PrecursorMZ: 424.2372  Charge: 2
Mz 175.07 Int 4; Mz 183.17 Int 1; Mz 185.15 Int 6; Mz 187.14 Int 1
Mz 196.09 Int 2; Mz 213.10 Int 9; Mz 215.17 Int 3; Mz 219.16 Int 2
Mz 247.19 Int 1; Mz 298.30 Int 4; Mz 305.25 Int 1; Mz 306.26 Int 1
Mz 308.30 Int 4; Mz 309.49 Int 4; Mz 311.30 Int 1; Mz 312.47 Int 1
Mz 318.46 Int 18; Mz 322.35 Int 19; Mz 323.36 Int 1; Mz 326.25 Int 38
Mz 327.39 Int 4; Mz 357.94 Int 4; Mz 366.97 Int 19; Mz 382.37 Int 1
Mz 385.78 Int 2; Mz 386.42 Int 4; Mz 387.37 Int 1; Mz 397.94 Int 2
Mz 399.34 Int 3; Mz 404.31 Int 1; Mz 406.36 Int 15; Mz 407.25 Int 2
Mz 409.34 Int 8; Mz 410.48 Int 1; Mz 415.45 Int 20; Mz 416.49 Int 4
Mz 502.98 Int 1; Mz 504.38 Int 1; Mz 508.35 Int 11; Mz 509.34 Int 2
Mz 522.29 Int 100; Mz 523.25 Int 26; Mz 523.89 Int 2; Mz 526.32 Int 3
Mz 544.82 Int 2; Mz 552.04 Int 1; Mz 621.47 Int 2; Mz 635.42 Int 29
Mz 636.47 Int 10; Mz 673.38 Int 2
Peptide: DPITVFR
Chance of being right: 99%
Modified residues: none
Monoisotopic mass: 846.4600 Da
Precursor mass error: -0.1 ppm
Matched intensity: 82%
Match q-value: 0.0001
Residues the ladder does not order: T4-V5
Matched peaks: 175.07 is y1 | 185.15 is a2 | 196.09 is b2-NH3 | 213.10 is b2 | 298.30 is a3 | 308.30 is b3-H2O | 318.46 is y5^2 | 322.35 is y2 | 326.25 is b3 | 366.97 is y6^2 | 399.34 is a4 | 409.34 is b4-H2O | 410.48 is b4-H2O isotope | 415.45 is parent-H2O^2 | 508.35 is b5-H2O | 509.34 is b5-H2O isotope | 522.29 is y4 | 523.25 is y4 isotope | 526.32 is b5 | 635.42 is y5 | 636.47 is y5 isotope

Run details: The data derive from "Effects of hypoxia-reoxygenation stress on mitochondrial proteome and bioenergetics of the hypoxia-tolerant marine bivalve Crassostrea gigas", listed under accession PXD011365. The sample was sourced from Magallana gigas. Experimental condition: material: gill mitochondria; extract: phosphoprotein-enriched mitochondrial proteins. Proteins were digested with trypsin. Low-resolution MS/MS; allow 0.5 m/z on fragment masses.